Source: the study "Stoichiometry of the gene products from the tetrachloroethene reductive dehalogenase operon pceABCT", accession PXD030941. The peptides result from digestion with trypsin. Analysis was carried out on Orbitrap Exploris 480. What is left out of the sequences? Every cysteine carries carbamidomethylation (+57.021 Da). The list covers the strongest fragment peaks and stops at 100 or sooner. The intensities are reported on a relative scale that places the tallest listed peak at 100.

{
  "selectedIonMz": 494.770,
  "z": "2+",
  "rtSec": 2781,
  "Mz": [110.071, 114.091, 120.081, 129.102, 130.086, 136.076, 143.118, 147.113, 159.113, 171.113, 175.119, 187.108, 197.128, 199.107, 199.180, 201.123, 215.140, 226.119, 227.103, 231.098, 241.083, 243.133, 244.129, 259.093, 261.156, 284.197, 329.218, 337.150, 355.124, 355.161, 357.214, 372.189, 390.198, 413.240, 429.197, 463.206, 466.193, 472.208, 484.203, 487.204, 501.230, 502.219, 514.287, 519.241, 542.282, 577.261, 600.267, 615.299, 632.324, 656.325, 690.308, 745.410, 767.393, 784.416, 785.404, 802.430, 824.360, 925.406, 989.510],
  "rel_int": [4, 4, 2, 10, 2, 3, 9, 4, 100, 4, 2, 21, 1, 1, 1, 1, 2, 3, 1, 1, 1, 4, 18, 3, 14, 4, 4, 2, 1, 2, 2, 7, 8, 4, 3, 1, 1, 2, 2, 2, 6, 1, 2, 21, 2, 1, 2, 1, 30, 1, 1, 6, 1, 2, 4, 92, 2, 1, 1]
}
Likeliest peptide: SVGLIEENK
Certainty: 99%
Mods: none
Calculated monoisotopic mass: 987.5237 Da
Backbone bonds with an ion: 7 of 8
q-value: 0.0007
Neutral mass: 987.525 Da
Stretches of unproven order: S1-V2
Matched peaks: 159.113: a2, 802.430: y7, 632.324: y5, 519.241: y4, 187.108: b2, 244.129: b3, 261.156: y2, 129.102: y1-H2O, 390.198: y3, 372.189: y3-H2O, 745.410: y6, 501.230: y4-H2O, 284.197: GLI internal, 147.113: y1, 785.404: y7-NH3, 329.218: a4, 243.133: IE internal, 413.240: GLIE internal, 226.119: b3-H2O, 259.093: EE internal, 357.214: b4, 130.086: y1-NH3, 784.416: y7-H2O, 215.140: IE-CO internal, 615.299: y5-NH3, 241.083: EE-H2O internal, 502.219: y4-NH3, 231.098: EE-CO internal
Apparently also in the isolation window: GLEEVAPEEVTSHQHCR, charge 4, m/z 495.23; its peaks: 171.113: b2, 175.119: y1, 429.197: b4, 472.208: y3, 600.267: y4, 824.360: y6, 925.406: y7